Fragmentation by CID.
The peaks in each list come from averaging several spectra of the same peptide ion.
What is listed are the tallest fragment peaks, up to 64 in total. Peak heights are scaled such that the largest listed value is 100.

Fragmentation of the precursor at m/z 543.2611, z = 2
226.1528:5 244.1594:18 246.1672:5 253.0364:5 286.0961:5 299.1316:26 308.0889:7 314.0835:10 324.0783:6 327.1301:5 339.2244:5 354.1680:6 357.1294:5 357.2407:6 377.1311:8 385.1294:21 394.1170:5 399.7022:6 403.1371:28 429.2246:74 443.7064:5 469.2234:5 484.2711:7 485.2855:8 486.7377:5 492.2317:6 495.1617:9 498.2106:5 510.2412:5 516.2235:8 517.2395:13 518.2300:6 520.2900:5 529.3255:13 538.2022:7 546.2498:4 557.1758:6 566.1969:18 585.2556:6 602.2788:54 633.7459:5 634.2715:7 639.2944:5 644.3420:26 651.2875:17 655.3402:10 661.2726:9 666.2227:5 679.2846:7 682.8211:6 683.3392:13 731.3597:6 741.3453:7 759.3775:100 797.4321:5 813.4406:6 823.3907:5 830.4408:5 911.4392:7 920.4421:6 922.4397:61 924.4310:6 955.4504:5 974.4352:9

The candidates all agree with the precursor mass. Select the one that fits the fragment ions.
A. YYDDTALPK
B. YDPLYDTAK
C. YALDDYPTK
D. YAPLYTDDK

Answer A: YYDDTALPK. Totals of matched b and y ions: 8 for A, 1 for B, 1 for C and 1 for D.

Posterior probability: 0.99
Explained peaks: {"226.1528": "y2-H2O", "244.1594": "y2", "299.1316": "a2", "327.1301": "b2", "357.2407": "y3", "394.1170": "internal-YDD", "403.1371": "internal-DDTA", "495.1617": "internal-YDDT", "529.3255": "y5", "557.1758": "b4", "644.3420": "y6", "741.3453": "y7-H2O", "759.3775": "y7", "922.4397": "y8"}